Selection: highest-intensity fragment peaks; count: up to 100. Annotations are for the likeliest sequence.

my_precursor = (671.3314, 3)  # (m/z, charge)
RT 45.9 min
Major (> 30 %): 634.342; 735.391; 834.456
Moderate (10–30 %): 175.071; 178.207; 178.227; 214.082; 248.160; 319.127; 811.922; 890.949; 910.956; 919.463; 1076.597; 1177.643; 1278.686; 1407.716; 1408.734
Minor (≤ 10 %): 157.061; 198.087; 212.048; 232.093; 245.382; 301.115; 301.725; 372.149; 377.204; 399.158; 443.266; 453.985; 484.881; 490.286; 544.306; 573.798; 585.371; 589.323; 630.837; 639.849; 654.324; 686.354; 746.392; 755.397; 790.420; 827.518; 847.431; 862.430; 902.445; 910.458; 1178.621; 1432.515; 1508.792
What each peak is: 248.160 [y2], 377.204 [y3], 490.286 [y4], 634.342 [y6], 735.391 [y7], 834.456 [y8], 1076.597 [y9], 1177.643 [y10], 589.323 [y10^2+], 1278.686 [y11], 639.849 [y11^2+], 1407.716 [y12], 1508.792 [y13], 811.922 [y14^2+], 847.431 [y15^2+], 890.949 [y16^2+], 919.463 [y17^2+], 175.071 [b2], 232.093 [b3], 319.127 [b4], 630.837 [y11-H2O^2+], 746.392 [y13-NH3^2+], 910.458 [y17-H2O^2+], 910.956 [y17-NH3^2+], 157.061 [b2-H2O], 214.082 [b3-H2O], 301.115 [b4-H2O], 372.149 [b5-H2O], 544.306 [internal TTK(gg)V]
Best candidate: SSGSANTETTK(gg)VTGSLETK
Assignment confidence: 0.99
Close rivals: none
Formula: C80H138N24O36; Monoisotopic mass: 2010.9706 Da; Backbone bonds with an ion: 15 of 18; Source protein: Non-selective voltage-gated ion channel VDAC1 (VDAC1, P21796); Location: 43-61; Protein's organism: Homo sapiens; Precursor neutral mass: 2010.972 Da

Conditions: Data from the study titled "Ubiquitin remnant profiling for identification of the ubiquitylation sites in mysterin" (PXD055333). Species of origin: Homo sapiens. Sample conditions: strain: HEK293T; material: cells; genotype: mysterin RING finger mutant (H4014N) overexpression; extract: K-ε-GG ubiquitin remnant peptide enrichment. Enzyme used for proteolysis: trypsin. Fragmentation was carried out by HCD, with Orbitrap Fusion Lumos as the instrument.